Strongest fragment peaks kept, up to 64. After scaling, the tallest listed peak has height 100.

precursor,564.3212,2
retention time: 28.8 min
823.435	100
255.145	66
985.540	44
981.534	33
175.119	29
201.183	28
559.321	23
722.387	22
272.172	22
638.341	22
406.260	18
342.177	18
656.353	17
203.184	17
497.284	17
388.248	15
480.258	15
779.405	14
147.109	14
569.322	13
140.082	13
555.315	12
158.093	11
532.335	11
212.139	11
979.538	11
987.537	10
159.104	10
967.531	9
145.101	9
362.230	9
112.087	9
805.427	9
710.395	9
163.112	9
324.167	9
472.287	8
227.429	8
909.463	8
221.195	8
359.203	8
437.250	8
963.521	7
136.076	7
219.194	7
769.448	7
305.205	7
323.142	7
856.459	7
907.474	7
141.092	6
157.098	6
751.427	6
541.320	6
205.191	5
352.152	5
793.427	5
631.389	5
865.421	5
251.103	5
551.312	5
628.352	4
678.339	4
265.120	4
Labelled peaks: 112.087 = imm. R-NH3, 136.076 = imm. Y, 158.093 = y1-NH3, 175.119 = y1, 255.145 = y2-NH3, 272.172 = y2, 342.177 = y3-NH3, 359.203 = y3, 406.260 = b1, 472.287 = y4, 541.320 = a2, 551.312 = b2-H2O, 555.315 = parent-H2O²⁺, 559.321 = y5, 569.322 = b2, 628.352 = a3, 638.341 = b3-H2O, 656.353 = b3, 722.387 = y6, 751.427 = b4-H2O, 769.448 = b4, 856.459 = b5
Best hit: (itraq8)-TYSLSPR (prob. 99%)
Mods: an iTRAQ 8-plex tag on the N-terminus
Formula: C43[13C]7H82N13[15N]O15
Explained intensity: 38%
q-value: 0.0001
Neutral mass: 1126.628 Da
Order not fixed by the main ion series: none

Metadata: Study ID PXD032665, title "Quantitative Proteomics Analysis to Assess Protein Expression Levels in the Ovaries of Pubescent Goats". Taxon: Capra hircus. Conditions of this sample: strain: Anhui white goat; material: ovary; itraq mix: prepubertal and pubertal ovaries. Protease: trypsin. Run on Q Exactive HF.